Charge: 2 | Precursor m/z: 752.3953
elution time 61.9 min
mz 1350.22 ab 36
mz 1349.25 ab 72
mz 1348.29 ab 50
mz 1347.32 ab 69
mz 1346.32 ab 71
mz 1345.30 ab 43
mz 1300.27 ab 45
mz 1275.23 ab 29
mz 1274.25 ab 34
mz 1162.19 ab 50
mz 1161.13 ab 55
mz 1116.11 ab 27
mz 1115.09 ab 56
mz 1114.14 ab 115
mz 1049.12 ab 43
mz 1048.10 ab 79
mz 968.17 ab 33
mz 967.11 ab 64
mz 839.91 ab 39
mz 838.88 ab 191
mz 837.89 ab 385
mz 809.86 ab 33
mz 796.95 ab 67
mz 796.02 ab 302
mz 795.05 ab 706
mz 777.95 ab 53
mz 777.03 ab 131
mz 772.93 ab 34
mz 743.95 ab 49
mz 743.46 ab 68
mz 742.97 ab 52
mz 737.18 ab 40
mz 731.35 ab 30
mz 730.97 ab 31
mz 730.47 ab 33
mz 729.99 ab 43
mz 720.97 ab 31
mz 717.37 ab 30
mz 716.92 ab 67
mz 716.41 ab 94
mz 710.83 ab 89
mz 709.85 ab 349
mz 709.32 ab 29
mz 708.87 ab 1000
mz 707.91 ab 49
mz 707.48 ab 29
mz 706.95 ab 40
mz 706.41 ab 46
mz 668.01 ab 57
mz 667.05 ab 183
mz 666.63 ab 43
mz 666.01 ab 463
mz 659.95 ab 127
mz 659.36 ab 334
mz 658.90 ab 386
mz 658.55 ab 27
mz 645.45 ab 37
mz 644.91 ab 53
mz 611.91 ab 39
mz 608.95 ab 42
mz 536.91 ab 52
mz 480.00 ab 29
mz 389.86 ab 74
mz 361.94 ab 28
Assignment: [TMT6plex]-C[Carbamidomethyl]FGDEPLLRPA [0.98]
Modified residues: a TMT 6/10/11-plex tag on the N-terminus and carbamidomethylation on C1
Elemental formula: C64[13C]4H107N16[15N]O19S
Error: +0.4 ppm
Stretches of unproven order: G3-D4, P6-L7, P10-A11
Annotated peaks: a1 (361.94); b1 (389.86); b2 (536.91); b9++ (658.90); y6 (666.01); b4 (708.87); prec-H2O++ (742.97); y7-H2O (777.03); y7-H2O M+1 (777.95); y7 (795.05); y7 M+1 (796.02); b5 (837.89); b5 M+1 (838.88); y9 (967.11); y9 M+1 (968.17); b7 (1048.10); b7 M+1 (1049.12); y10 (1114.14); y10 M+1 (1115.09); b8 (1161.13); b8 M+1 (1162.19); b9-NH3 (1300.27)

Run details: The sample was sourced from Homo sapiens. Recorded for this sample: material: lens capsule; fraction: 21% acetonitrile elution step. The sample was digested using trypsin. Spectra were recorded on Orbitrap Fusion using CID fragmentation. Fragment m/z values are accurate only to about 0.5.